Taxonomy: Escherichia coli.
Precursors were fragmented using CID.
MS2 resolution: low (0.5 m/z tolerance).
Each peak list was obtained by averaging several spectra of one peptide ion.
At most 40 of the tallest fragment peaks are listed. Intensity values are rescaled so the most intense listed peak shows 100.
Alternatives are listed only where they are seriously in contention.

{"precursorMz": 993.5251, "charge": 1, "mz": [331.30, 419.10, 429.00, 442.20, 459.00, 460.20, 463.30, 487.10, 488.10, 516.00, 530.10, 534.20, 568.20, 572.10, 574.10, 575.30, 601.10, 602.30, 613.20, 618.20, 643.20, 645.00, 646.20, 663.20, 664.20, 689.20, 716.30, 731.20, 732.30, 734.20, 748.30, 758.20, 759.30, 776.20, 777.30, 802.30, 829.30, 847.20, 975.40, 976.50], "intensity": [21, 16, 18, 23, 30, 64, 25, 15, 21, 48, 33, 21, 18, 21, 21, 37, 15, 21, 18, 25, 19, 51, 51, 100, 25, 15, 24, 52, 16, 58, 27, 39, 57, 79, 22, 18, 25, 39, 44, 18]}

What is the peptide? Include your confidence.
  AYLADEIAK - high, 99%

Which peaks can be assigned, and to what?
  419.10 b(4)
  442.20 y(4)-H2O
  460.20 y(4)
  516.00 b(5)-H2O
  534.20 b(5)
  575.30 y(5)
  646.20 y(6)
  663.20 b(6)
  664.20 b(6) iso1
  748.30 a(7)
  758.20 b(7)-H2O
  759.30 y(7)
  776.20 b(7)
  777.30 b(7) iso1
  829.30 b(8)-H2O
  847.20 b(8)
  975.40 precursor-H2O